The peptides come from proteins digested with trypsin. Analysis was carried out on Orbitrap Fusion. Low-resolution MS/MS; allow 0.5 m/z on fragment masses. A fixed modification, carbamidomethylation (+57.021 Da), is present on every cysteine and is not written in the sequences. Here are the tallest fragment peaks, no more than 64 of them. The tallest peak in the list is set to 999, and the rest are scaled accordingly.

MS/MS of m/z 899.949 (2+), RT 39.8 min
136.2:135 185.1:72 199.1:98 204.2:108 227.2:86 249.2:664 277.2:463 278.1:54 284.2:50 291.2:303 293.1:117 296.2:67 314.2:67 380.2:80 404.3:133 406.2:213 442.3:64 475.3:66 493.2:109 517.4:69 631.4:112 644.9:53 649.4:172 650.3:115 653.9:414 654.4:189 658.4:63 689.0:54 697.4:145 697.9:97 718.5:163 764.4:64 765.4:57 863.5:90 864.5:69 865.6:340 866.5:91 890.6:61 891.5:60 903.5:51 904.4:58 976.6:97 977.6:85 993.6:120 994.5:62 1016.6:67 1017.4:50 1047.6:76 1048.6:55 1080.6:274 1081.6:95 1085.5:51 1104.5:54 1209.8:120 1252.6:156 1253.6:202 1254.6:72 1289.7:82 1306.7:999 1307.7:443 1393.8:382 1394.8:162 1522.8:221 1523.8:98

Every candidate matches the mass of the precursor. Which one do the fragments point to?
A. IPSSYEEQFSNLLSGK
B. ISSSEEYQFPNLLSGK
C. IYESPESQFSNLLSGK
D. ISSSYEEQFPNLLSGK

C = IYESPESQFSNLLSGK. How many b and y ions does each candidate match? 9 for A, 5 for B, 18 for C and 5 for D.

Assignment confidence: 99%
Fragment annotation:
- 204.2: y2
- 291.2: y3
- 404.3: y4
- 517.4: y5
- 631.4: y6
- 718.5: y7
- 865.6: y8
- 993.6: y9
- 1080.6: y10
- 1209.8: y11
- 1306.7: y12
- 653.9: y12^2
- 1393.8: y13
- 697.4: y13^2
- 1522.8: y14
- 277.2: b2
- 406.2: b3
- 493.2: b4
- 976.6: y9-17
- 1289.7: y12-17
- 644.9: y12-18^2
- 475.3: b4-18
- 249.2: a2
- 136.2: Imm-Y
- 866.5: y8 iso1
- 994.5: y9 iso1
- 1307.7: y12 iso1
- 1394.8: y13 iso1
- 1523.8: y14 iso1